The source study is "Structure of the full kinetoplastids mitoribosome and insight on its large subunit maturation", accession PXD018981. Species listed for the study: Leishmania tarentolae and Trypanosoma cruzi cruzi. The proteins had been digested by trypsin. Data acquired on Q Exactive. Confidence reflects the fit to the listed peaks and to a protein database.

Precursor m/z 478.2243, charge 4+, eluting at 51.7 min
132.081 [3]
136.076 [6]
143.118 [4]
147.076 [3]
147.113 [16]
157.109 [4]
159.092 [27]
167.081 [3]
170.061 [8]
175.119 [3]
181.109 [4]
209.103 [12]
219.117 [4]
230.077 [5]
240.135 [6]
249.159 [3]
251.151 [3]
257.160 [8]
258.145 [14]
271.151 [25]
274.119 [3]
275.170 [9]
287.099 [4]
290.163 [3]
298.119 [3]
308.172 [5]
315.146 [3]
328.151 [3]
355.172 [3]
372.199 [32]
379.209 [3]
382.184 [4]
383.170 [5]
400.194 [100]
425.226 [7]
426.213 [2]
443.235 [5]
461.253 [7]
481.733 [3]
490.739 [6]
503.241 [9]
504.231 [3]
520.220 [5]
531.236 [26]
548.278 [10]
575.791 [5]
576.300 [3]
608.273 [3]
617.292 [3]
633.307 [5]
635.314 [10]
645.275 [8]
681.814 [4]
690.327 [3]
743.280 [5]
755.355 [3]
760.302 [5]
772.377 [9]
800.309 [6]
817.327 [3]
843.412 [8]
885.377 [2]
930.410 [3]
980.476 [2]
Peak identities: 147.113 y1 +K; 275.170 y2 +Q; 461.253 y3 +W; 548.278 y4 +S; 635.314 y5 +S; 772.377 y6 +H; 843.412 y7 +A; 980.476 y8 +H; 490.739 y8++; 575.791 y10++ +GL; 633.307 y11++ +D; 690.327 y12++ +N; 504.231 y13+++ +M; 271.151 b2 +RN; 400.194 b3 +E; 531.236 b4 +M; 645.275 b5 +N; 760.302 b6 +D; 817.327 b7 +G; 930.410 b8 +L; 257.160 y2-H2O; 258.145 y2-NH3; 755.355 y6-NH3; 481.733 y8-H2O++; 382.184 b3-H2O; 383.170 b3-NH3; 743.280 b6-NH3; 800.309 b7-NH3; 372.199 a3; 503.241 a4; 181.109 HA-CO internal; 209.103 HA internal; 230.077 ND internal; 251.151 LH internal; 274.119 SW internal; 287.099 NDG internal; 308.172 GLH internal; 315.146 WQ internal; 379.209 GLHA internal; 159.092 imm W
Putative IDs:
#1 RNEMNDGLHAHSSWQK | 0.99
Formula: C79H120N28O26S | Calculated monoisotopic mass: 1908.8649 Da | Mass error: +1.7 ppm | Matched intensity: 81% | Cleavages seen: 14 of 15 | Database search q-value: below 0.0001 | Organism: Leishmania tarentolae | Measured neutral mass: 1908.868 Da | Order not fixed by the main ion series: R1-N2